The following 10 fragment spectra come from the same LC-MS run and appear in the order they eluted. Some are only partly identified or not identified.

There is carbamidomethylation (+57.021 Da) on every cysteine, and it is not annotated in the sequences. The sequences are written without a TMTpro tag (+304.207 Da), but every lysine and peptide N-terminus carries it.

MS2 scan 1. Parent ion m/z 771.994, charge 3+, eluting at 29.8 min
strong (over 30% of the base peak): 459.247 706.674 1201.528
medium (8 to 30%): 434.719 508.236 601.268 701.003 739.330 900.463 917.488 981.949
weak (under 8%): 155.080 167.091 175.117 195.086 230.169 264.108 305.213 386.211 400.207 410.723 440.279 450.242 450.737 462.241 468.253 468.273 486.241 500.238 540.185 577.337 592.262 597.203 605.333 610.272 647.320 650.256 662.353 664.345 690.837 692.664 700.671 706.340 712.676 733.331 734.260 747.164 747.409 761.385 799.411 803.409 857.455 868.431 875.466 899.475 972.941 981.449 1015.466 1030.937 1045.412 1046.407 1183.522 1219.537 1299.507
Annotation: 175.117 y1+ | 1015.466 y8+ | 508.236 y8++ | 468.273 b1+ | 605.333 b2+ | 662.353 b3+ | 799.411 b4+ | 400.207 b4++ | 1299.507 b8+ | 650.256 b8++ | 664.345 y5-H3PO4+ | 410.723 y7-H3PO4++ | 917.488 y8-H3PO4+ | 459.247 y8-H3PO4++ | 868.431 b5-H3PO4+ | 434.719 b5-H3PO4++ | 500.238 b6-H3PO4++ | 1201.528 b8-H3PO4+ | 601.268 b8-H3PO4++ | 440.279 a1+ | 577.337 a2+ | 739.330 p-H3PO4+++ | 155.080 int PG | 167.091 int HG-CO | 195.086 int HG | 305.213 intact tag
Leading candidate: YHGHS[+79.9663]MSDPGVS[+79.9663]YRTR
Conf.: weak
Alternatives: YHGHS[+79.9663]MSDPGVSYRT[+79.9663]R (very weak)
The doubt is over which residue is modified.

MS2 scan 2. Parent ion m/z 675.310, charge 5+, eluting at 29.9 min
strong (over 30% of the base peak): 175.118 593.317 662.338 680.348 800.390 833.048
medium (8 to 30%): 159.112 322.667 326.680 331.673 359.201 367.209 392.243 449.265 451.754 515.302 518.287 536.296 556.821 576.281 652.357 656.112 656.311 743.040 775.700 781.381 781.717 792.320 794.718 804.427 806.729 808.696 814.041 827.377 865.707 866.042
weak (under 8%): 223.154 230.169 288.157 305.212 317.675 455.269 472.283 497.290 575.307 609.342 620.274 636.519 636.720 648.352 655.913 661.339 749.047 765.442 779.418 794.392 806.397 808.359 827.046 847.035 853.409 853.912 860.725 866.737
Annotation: 175.118 y1+ | 515.302 y4+ | 765.442 y6+ | 451.754 y7++ | 556.821 y9++ | 853.409 y14++ | 808.359 y20+++ | 392.243 b1+ | 449.265 b2+ | 536.296 b3+ | 593.317 b4+ | 680.348 b5+ | 779.418 b6+ | 497.290 y4-H2O+ | 648.352 y11-H3PO4++ | 804.427 y14-H3PO4++ | 518.287 b3-H2O+ | 575.307 b4-H2O+ | 662.338 b5-H2O+ | 652.357 a5+ | 305.212 intact tag | 808.696 y20+++ M+1 | 853.912 y14++ M+1
Leading candidate: SGSGSVGNGSSRYS[+79.9663]PSQNS[+79.9663]PIHHIPSRR
Conf.: moderate
Alternatives: SGSGSVGNGS[+79.9663]SRYSPSQNS[+79.9663]PIHHIPSRR (very weak); SGSGSVGNGSS[+79.9663]RYSPSQNS[+79.9663]PIHHIPSRR (very weak)
The doubt is over which residue is modified.

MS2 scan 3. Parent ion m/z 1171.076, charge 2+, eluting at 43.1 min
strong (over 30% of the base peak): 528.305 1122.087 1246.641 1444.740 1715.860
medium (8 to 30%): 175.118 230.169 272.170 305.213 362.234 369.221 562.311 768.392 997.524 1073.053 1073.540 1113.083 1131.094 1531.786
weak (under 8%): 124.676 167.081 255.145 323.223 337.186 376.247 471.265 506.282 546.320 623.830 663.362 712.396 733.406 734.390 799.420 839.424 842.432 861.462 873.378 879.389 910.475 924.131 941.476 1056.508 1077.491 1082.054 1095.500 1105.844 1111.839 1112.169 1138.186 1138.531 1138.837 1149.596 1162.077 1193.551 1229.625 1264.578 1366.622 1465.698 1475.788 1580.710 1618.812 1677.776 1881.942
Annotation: 175.118 y1+ | 272.170 y2+ | 471.265 y4+ | 768.392 y7+ | 839.424 y8+ | 910.475 y9+ | 1149.596 y12+ | 1246.641 y13+ | 623.830 y13++ | 1444.740 y15+ | 1531.786 y16+ | 1618.812 y17+ | 1715.860 y18+ | 362.234 b1+ | 1095.500 b8+ | 255.145 y2-NH3+ | 1229.625 y13-NH3+ | 1881.942 y20-H3PO4+ | 941.476 y20-H3PO4++ | 528.305 b3-H3PO4+ | 712.396 b5-H3PO4+ | 799.420 b6-H3PO4+ | 879.389 b6-H2O+ | 997.524 b8-H3PO4+ | 1077.491 b8-H2O+ | 1475.788 b14-H3PO4+ | 1122.087 p-H3PO4++ | 1162.077 p-H2O++ | 337.186 int PPAA | 305.213 intact tag
Leading candidate: GPS[+79.9663]PSSPTPPAAAAPAEQAPR
Conf.: very strong
Backbone bonds with an ion: 13 of 20
Protein match: Glucocorticoid-induced transcript 1 protein (GLCCI1, Q86VQ1)
Position in protein: 103-123
Species: Homo sapiens

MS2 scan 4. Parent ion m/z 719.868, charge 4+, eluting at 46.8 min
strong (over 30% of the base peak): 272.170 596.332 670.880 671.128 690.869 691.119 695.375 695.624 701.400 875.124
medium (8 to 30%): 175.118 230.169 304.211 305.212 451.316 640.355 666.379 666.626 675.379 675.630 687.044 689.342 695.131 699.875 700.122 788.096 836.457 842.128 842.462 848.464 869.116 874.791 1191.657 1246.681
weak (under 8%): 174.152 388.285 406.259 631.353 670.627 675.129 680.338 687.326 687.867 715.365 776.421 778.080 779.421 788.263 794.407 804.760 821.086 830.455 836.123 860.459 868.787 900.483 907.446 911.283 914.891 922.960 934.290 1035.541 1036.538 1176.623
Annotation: 451.316 y1+ | 304.211 y2++ | 1191.657 y8+ | 596.332 y8++ | 701.400 y10++ | 406.259 b1+ | 779.421 y12-H3PO4++ | 689.342 b7-H3PO4++ | 794.407 b9-H3PO4++ | 695.375 p-H3PO4++++ | 715.365 p-H2O++++ | 305.212 intact tag | 695.624 p-H3PO4++++ M+1
Leading candidate: TS[+79.9663]SKESS[+79.9663]PIPSPTSDRK
Conf.: weak
Alternatives: TSS[+79.9663]KESS[+79.9663]PIPSPTSDRK (very weak); TS[+79.9663]SKES[+79.9663]SPIPSPTSDRK (very weak); TSS[+79.9663]KES[+79.9663]SPIPSPTSDRK (very weak)
The doubt is over which residue is modified.

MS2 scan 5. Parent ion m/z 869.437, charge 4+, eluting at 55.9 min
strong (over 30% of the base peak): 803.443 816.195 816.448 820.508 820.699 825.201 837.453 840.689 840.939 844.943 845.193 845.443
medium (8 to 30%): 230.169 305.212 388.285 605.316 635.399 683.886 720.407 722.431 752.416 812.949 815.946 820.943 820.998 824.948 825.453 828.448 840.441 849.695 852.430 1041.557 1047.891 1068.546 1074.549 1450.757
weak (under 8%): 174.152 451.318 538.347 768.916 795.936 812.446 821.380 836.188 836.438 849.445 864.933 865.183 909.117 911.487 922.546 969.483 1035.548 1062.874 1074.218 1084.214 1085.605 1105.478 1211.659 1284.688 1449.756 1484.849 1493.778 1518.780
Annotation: 451.318 y1+ | 538.347 y2+ | 635.399 y3+ | 722.431 y4+ | 922.546 y6+ | 1085.605 y7+ | 720.407 y10++ | 852.430 y12++ | 605.316 b3+ | 683.886 b7++ | 752.416 b8++ | 795.936 b9++ | 803.443 y12-H3PO4++ | 837.453 b10-H3PO4++ | 969.483 b12-H3PO4++ | 844.943 p-H3PO4++++ | 864.933 p-H2O++++ | 865.183 p-NH3++++ | 305.212 intact tag | 845.193 p-H3PO4++++ M+1 | 845.443 p-H3PO4++++ M+2
Leading candidate: NADSEIKHST[+79.9663]PS[+79.9663]PTRYSLSPSK
Conf.: very strong
Backbone bonds with an ion: 12 of 21
Protein match: E3 SUMO-protein ligase RanBP2 (RANBP2, P49792)
Position in protein: 770-791
Species: Homo sapiens

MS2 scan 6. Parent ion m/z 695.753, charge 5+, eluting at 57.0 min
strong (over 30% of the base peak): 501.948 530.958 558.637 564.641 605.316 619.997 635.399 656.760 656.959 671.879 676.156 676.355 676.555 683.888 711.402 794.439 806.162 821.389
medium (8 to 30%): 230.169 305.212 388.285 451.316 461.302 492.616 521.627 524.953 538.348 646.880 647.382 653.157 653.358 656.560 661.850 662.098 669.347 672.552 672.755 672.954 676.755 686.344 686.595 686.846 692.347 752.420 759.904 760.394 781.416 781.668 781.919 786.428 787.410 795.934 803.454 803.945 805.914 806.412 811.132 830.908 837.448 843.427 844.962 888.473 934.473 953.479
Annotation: 451.316 y1+ | 538.348 y2+ | 635.399 y3+ | 760.394 y10++ | 605.316 b3+ | 692.347 b4+ | 821.389 b5+ | 934.473 b6+ | 683.888 b7++ | 752.420 b8++ | 501.948 b8+++ | 795.934 b9++ | 530.958 b9+++ | 564.641 b10+++ | 711.402 y10-H3PO4++ | 843.427 y12-H3PO4++ | 837.448 b10-H2O++ | 676.156 p-H3PO4^5 | 305.212 intact tag | 676.355 p-H3PO4^5 M+1 | 676.555 p-H3PO4^5 M+2 | 676.755 p-H3PO4^5 M+3
Leading candidate: NADSEIKHSTPS[+79.9663]PTRYSLS[+79.9663]PSK
Conf.: moderate
Alternatives: NADSEIKHST[+79.9663]PSPTRYSLS[+79.9663]PSK (very weak); NADSEIKHSTPS[+79.9663]PTRYS[+79.9663]LSPSK (very weak)
The doubt is over which residue is modified.
Protein match: E3 SUMO-protein ligase RanBP2 (RANBP2, P49792)
Position in protein: 770-791
Species: Homo sapiens

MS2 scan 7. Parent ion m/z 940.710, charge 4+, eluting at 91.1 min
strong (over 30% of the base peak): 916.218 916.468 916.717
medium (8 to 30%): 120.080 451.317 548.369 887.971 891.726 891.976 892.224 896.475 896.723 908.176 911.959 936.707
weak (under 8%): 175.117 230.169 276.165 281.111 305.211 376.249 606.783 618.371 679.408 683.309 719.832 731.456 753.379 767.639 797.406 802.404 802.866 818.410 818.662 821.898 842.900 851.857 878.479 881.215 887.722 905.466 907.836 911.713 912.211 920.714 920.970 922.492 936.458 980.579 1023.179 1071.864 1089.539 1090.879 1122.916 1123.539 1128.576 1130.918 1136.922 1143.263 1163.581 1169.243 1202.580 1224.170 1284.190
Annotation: 175.117 y1+ | 606.783 y11++ | 719.832 y13++ | 851.857 y15++ | 376.249 b1+ | 618.371 b3+ | 731.456 b4+ | 802.866 y15-H3PO4++ | 980.579 b16-H3PO4++ | 916.218 p-H3PO4++++ | 936.458 p-NH3++++ | 305.211 intact tag | 916.468 p-H3PO4++++ M+1 | 916.717 p-H3PO4++++ M+2 | 936.707 p-NH3++++ M+1
Leading candidate: ALELPLAASSIPRPRT[+79.9663]PS[+79.9663]PESHRSPAEGSER
Conf.: very weak
Alternatives: ALELPLAAS[+79.9663]SIPRPRTPS[+79.9663]PESHRSPAEGSER (very weak); ALELPLAASS[+79.9663]IPRPRTPS[+79.9663]PESHRSPAEGSER (very weak)
The doubt is over which residue is modified.

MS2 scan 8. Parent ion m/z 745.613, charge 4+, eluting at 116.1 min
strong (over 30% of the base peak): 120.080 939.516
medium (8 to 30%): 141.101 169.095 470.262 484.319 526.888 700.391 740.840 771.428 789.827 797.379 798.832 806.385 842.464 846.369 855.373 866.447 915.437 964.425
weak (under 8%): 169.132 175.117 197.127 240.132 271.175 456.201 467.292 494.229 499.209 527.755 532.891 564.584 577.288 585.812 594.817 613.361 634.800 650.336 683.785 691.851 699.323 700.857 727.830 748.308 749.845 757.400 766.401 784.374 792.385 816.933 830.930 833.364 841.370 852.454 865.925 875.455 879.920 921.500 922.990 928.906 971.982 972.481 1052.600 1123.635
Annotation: 175.117 y1+ | 484.319 y4+ | 613.361 y5+ | 700.391 y6+ | 771.428 y7+ | 842.464 y8+ | 939.516 y9+ | 470.262 y9++ | 1052.600 y10+ | 1123.635 y11+ | 683.785 b9++ | 748.308 b10++ | 499.209 b10+++ | 798.832 b11++ | 532.891 b11+++ | 855.373 b12++ | 928.906 b13++ | 964.425 b14++ | 271.175 y2-NH3+ | 467.292 y4-NH3+ | 921.500 y9-H2O+ | 527.755 b7-H3PO4++ | 577.288 b8-H3PO4++ | 634.800 b9-H3PO4++ | 699.323 b10-H3PO4++ | 749.845 b11-H3PO4++ | 789.827 b11-H2O++ | 806.385 b12-H3PO4++ | 846.369 b12-H2O++ | 879.920 b13-H3PO4++ | 915.437 b14-H3PO4++ | 971.982 b15-H3PO4++ | 141.101 int PA-CO | 169.095 int PA | 169.132 int PV-CO | 197.127 int PV | 240.132 int PAA | 456.201 int PAASE | 120.080 imm(F) | 972.481 b15-H3PO4++ M+1
Leading candidate: RRGS[+79.9663]S[+79.9663]GSVDETLFALPAASEPVIR
Conf.: very weak
Alternatives: RRGSS[+79.9663]GS[+79.9663]VDETLFALPAASEPVIR (very weak); RRGS[+79.9663]SGS[+79.9663]VDETLFALPAASEPVIR (very weak)
The doubt is over which residue is modified.
Protein match: Reticulon-4 (RTN4, Q9NQC3)
Position in protein: 178-201
Species: Homo sapiens

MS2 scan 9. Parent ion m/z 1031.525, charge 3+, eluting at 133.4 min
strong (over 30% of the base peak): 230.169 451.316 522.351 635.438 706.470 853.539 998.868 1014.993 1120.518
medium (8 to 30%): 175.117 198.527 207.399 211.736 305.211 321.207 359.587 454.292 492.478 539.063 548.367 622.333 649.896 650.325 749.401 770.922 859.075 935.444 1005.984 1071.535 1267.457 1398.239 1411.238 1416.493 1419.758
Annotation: 451.316 y1+ | 522.351 y2+ | 635.438 y3+ | 706.470 y4+ | 853.539 y5+ | 1120.518 b13++ | 454.292 b3-H3PO4++ | 770.922 b8-H3PO4++ | 1014.993 b12-H3PO4++ | 1071.535 b13-H3PO4++ | 998.868 p-H3PO4+++ | 305.211 intact tag
Leading candidate: KTS[+79.9663]LFEEDEEDDLFAIAK
Conf.: moderate
Alternatives: KT[+79.9663]SLFEEDEEDDLFAIAK (very weak)
The doubt is over which residue is modified.
Protein match: WASH complex subunit 2A (WASHC2A, Q641Q2)
Position in protein: 661-678
Species: Homo sapiens

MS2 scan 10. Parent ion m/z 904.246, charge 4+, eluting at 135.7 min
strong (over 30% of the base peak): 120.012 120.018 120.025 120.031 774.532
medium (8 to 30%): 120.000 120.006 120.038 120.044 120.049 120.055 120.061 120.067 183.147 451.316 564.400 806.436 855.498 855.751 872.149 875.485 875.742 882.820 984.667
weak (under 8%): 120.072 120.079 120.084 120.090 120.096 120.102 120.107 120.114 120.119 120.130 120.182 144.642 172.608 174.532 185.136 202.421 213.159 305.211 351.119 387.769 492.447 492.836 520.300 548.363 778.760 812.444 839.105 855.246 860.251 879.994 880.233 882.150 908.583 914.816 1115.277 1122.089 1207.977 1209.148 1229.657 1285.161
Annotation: nothing assigned
Leading candidate: unknown

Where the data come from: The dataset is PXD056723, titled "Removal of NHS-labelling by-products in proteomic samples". Species in the dataset: Homo sapiens and Bos taurus. Conditions of this sample: strain: Expi293; material: cell line tryptic peptides; treatment: pooled quench conditions; extract: phosphopeptide enriched (Zr IMAC); pooled channels: Tris, hydroxylamine, methylamine quench. Protease used: trypsin. Acquisition: HCD on Orbitrap Ascend.